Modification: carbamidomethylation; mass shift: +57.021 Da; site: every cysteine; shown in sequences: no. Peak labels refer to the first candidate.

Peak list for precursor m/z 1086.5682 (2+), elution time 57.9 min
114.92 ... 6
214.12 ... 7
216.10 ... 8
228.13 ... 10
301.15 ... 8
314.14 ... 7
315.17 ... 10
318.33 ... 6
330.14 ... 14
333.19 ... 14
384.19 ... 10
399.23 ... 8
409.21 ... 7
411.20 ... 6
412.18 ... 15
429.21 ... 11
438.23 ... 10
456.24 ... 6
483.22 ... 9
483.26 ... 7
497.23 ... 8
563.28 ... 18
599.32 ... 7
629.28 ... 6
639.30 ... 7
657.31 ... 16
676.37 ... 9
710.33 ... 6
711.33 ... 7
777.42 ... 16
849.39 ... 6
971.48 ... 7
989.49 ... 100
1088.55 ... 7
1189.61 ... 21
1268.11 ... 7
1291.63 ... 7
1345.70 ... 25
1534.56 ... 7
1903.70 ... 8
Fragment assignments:
ion	m/z
y2 +WK	333.19
y4 +TE	563.28
y5 +I	676.37
y6 +T	777.42
y8 +PD	989.49
y9 +V	1088.55
y10 +T	1189.61
y12 +GV	1345.70
b2 +VN	214.12
b3 +S	301.15
b5 +AG	429.21
b7 +VA	599.32
y8-H2O	971.48
b5-H2O	411.20
b5-NH3	412.18
b8-NH3	711.33
int SAG	216.10
int AGV	228.13
int PDT	314.14
int SAGV	315.17
int NSAG	330.14
int VAEV	399.23
int PDTITE	657.31
Proposed peptide: VNSAGVAEVGVTVPDTITEWK (prob. 99%)
Chemical formula: C96H154N24O33 | Bond coverage: 12 of 20 | Protein: Alpha-2-macroglobulin (A2M, P01023)

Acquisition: Organism(s): Homo sapiens. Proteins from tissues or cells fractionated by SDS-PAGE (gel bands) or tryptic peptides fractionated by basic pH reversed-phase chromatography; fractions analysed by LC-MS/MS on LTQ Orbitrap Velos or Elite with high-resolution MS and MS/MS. Sample conditions: clinical group: histologically normal; time: adult; material: lung; extract: basic reversed-phase peptide fractionation; method: basic reversed-phase fractionation, LTQ Orbitrap Velos; fraction: 23. The fragmentation method was HCD.